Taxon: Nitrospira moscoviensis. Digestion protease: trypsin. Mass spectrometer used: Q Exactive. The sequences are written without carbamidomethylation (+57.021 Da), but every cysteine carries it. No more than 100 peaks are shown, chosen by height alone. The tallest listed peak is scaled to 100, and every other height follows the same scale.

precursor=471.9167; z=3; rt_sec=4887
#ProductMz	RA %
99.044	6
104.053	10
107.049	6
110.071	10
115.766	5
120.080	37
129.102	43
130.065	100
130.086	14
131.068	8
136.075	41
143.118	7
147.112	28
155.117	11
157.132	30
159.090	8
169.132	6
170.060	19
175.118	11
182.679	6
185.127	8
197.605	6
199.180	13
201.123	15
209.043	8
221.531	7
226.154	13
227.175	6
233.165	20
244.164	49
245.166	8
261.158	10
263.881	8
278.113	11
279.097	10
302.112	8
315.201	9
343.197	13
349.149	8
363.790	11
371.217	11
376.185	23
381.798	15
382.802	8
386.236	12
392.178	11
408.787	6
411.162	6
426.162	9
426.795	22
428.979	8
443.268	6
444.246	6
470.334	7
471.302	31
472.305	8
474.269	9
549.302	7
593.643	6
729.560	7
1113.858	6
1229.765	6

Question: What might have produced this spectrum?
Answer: LFDYLVNYAAPK
Probability correct: 99%
Other contenders: none

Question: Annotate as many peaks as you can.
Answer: y2+ 244.164, y1-H2O+ 129.102, immonium Y 136.075, immonium F 120.080, y1+ 147.112, b3+ 376.185, a2+ 233.165, y1-NH3+ 130.086, y2-H2O+ 226.154, y4+ 386.236, internal DYL 392.178, b2+ 261.158, internal FDY 426.162, y3+ 315.201, y2+ isotope 245.166, internal NYA 349.149, y5+ 549.302